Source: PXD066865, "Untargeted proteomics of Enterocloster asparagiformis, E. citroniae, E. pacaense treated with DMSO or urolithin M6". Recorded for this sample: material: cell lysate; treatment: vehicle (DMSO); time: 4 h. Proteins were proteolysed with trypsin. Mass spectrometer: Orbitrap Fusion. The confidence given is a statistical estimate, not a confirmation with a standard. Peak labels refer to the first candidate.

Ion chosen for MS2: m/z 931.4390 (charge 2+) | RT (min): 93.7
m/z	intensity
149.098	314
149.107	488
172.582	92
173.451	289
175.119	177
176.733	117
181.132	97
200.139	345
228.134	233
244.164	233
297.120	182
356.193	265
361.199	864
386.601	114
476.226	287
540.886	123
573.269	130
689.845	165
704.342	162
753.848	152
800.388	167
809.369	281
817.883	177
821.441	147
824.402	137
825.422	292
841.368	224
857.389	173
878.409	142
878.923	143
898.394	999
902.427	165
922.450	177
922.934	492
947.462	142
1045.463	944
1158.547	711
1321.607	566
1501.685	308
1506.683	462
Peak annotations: {"y1 +R": 175.12, "y2 +W": 361.20, "y3 +D": 476.23, "y7": 841.37, "y8 +G": 898.39, "y9 +F": 1045.46, "y10 +L": 1158.55, "y11 +Y": 1321.61, "y13 +GQ": 1506.68, "y13++": 753.85, "y14++ +Q": 817.88, "b2 +NL": 228.13, "b3 +Q": 356.19, "b6 +GQY": 704.34, "b14": 1501.69, "y14-NH3++": 809.37, "b7-NH3": 800.39, "b8-NH3": 947.46, "a2": 200.14, "parent-NH3++": 922.93}
Top candidate: NLQGQYLFGGGNHDWR [very high]
Monoisotopic mass: 1860.8656 Da
Error: -1.1 ppm
Bonds covered: 10 of 15
From protein: ABC transporter, substrate-binding protein, family 5 (CLOSTASPAR_00501, C0CU52)
Observed mass: 1860.863 Da